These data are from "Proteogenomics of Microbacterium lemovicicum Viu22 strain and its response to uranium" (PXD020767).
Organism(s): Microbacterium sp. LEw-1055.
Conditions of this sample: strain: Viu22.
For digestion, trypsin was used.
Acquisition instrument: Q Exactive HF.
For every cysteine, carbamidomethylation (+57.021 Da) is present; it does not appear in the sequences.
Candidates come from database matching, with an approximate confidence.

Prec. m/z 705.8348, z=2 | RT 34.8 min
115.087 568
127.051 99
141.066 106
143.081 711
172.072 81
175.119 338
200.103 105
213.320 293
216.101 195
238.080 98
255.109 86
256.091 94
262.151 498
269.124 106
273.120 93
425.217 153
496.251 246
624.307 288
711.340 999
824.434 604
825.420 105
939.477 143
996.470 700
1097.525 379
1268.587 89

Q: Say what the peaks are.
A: 175.119 y1, 262.151 y2, 425.217 y3, 496.251 y4, 624.307 y5, 711.340 y6, 824.434 y7, 996.470 y9, 1097.525 y10, 1268.587 y12, 143.081 b2, 200.103 b3, 115.087 a2, 172.072 int(GN), 255.109 int(GNT-H2O), 273.120 int(GNT)

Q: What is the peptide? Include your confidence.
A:
#1 AAGNTGDISQAYSR (prob. 0.99)

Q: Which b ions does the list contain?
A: b2 and b3.

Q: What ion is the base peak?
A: At m/z 711.340 the ion is y6, which denotes the last 6 residues (SQAYSR), charge 1+.

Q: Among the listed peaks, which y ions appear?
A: y1, y2, y3, y4, y5, y6, y7, y9, y10 and y12.

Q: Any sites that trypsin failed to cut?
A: No missed sites.